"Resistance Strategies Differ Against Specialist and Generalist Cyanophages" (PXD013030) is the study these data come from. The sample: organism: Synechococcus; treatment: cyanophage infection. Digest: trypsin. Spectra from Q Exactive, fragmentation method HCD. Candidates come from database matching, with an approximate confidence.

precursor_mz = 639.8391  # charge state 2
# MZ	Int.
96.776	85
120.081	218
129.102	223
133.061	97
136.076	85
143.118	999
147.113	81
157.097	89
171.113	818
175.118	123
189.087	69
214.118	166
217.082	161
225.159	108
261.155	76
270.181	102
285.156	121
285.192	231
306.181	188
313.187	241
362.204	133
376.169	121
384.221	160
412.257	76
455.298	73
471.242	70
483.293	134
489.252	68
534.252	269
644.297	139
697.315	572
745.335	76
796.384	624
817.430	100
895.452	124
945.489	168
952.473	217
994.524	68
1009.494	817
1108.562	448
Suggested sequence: AVVGGVVYGDTNK
Probability: 0.99
Next best: none
Molecular formula: C56H91N15O19 | Calculated monoisotopic mass: 1277.6616 Da | Intensity explained: 76% | Bonds covered: 10 of 12 | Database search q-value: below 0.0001 | Order not shown by the fragments: A1-V2, G9-D10
Fragment assignments:
| m/z | ion |
|---|---|
| 143.118 | a2 |
| 171.113 | b2 |
| 1009.494 | y10 |
| 796.384 | y7 |
| 697.315 | y6 |
| 1108.562 | y11 |
| 534.252 | y5 |
| 313.187 | internal-VVGG |
| 129.102 | y1-H2O |
| 952.473 | y9 |
| 214.118 | internal-VGG |
| 217.082 | internal-DT |
| 384.221 | b5 |
| 483.293 | b6 |
| 362.204 | y3 |
| 895.452 | y8 |
| 270.181 | b3 |
| 157.097 | internal-VG |
| 136.076 | Imm-Y |
| 147.113 | y1 |
| 261.155 | y2 |
| 455.298 | a6 |
| 189.087 | internal-DT-CO |